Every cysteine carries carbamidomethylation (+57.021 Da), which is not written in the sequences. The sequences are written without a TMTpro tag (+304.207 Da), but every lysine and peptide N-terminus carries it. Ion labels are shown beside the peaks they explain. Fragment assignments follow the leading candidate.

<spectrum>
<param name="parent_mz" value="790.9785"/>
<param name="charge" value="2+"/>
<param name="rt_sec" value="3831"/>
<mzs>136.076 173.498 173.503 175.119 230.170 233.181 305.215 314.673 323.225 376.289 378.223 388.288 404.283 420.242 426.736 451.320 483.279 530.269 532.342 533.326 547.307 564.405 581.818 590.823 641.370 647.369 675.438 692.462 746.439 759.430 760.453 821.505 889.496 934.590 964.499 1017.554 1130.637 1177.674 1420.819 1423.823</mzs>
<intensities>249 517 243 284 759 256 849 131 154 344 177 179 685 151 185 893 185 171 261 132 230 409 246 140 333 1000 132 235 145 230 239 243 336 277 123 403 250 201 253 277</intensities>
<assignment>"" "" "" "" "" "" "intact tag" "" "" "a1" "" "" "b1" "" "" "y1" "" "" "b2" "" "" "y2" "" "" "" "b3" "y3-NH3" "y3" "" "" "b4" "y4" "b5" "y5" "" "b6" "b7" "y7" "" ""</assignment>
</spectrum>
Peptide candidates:
1) VQDIEQLK (prob. 99%)
Mass error: -0.4 ppm; Matched intensity: 54%; Bonds covered: 7 of 7; Precursor neutral mass: 1579.942 Da

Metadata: The sample derives from Rattus norvegicus. Sample details: material: whole brain. Digested with trypsin. Fragmentation by HCD; spectra measured on Orbitrap Fusion.